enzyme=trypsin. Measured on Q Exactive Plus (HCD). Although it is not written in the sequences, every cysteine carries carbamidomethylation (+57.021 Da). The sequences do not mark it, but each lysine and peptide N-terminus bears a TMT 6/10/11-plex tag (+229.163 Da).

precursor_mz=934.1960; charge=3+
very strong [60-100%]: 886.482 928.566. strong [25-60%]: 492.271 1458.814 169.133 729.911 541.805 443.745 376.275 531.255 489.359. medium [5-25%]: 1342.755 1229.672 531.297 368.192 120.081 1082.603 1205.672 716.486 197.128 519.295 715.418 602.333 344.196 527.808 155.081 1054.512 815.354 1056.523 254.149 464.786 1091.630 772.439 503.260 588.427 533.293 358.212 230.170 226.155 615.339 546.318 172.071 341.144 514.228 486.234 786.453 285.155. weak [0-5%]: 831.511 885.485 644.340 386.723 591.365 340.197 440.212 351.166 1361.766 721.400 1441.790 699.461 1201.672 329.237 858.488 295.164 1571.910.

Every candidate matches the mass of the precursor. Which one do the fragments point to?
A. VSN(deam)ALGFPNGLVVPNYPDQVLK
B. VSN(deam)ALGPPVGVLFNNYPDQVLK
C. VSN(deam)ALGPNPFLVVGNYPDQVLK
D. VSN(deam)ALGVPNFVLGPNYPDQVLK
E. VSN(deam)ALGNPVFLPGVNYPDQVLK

Candidate E: VSN(deam)ALGNPVFLPGVNYPDQVLK. Number of matched b and y ions: 15 for A, 15 for B, 16 for C, 19 for D and 24 for E.

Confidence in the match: secure, 98%
What each peak is:
m/z 886.48: b7
m/z 928.57: y6
m/z 1458.81: y11
m/z 169.13: int PV-28
m/z 729.91: y11^2+
m/z 376.28: y1
m/z 531.26: int PGVNY
m/z 489.36: y2
m/z 1342.76: b11
m/z 1229.67: b10
m/z 531.30: b3
m/z 368.19: int GNPV
m/z 120.08: Imm-F
m/z 1082.60: b9
m/z 1205.67: y8
m/z 716.49: y4
m/z 197.13: int PV
m/z 715.42: b5
m/z 602.33: b4
m/z 344.20: int PVF
m/z 155.08: int PG
m/z 254.15: int PGV
m/z 464.79: y6^2+
m/z 1091.63: y7
m/z 772.44: b6
m/z 588.43: y3
m/z 358.21: int FLP
m/z 230.17: tag ion
m/z 546.32: y7^2+
m/z 172.07: int GN
m/z 341.14: int PDQ
m/z 786.45: y12^2+
m/z 285.16: int LGN
m/z 831.51: y5
m/z 440.21: int PDQV
m/z 1361.77: y10
m/z 721.40: y11-17^2+
m/z 1441.79: y11-17
m/z 699.46: y4-17
m/z 1201.67: a10
m/z 329.24: b1
m/z 858.49: a7
m/z 1571.91: y12